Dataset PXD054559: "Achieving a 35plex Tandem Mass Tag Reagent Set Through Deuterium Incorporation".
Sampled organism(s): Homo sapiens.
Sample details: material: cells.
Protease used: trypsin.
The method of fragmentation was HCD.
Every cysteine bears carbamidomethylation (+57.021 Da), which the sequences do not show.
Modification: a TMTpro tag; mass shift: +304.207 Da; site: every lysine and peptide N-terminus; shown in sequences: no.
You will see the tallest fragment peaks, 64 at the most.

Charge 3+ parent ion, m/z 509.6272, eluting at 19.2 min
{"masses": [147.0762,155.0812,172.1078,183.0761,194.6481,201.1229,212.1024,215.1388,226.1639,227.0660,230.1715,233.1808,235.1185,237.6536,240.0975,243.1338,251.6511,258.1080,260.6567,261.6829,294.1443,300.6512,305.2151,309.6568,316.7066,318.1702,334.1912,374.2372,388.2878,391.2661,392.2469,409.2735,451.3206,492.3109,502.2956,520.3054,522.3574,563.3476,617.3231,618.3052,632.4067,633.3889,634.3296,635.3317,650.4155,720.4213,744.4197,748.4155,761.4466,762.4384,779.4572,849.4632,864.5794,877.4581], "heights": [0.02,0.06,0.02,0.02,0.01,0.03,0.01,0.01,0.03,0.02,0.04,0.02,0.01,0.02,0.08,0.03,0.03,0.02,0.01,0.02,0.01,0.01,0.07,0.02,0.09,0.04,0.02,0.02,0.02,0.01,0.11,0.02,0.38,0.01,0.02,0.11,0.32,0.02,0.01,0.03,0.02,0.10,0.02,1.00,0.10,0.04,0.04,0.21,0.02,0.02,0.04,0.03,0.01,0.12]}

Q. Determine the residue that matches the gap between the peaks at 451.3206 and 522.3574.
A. The interval measures 71.0368 and matches alanine (A), residue mass 71.0371.

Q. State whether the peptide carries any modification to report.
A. No modifications to list.

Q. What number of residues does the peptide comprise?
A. 8 amino acid residues.

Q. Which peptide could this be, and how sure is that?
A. SQDLEQAK - 99%

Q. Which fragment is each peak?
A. 215.1388: internal-LE-28 | 226.1639: y1^2+ | 240.0975: internal-EQ-18 | 243.1338: internal-LE | 258.1080: internal-EQ | 261.6829: y2^2+ | 305.2151: cleaved tag | 392.2469: b1 | 451.3206: y1 | 492.3109: a2 | 502.2956: b2-18 | 520.3054: b2 | 522.3574: y2 | 617.3231: b3-18 | 618.3052: b3-17 | 632.4067: y3-18 | 633.3889: y3-17 | 635.3317: b3 | 650.4155: y3 | 720.4213: a4 | 748.4155: b4 | 761.4466: y4-18 | 762.4384: y4-17 | 779.4572: y4 | 849.4632: a5 | 877.4581: b5

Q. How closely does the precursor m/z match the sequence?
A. m/z (calc) = 509.6272; error = 0.0 ppm.

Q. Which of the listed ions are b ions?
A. b1, b2, b3, b4 and b5.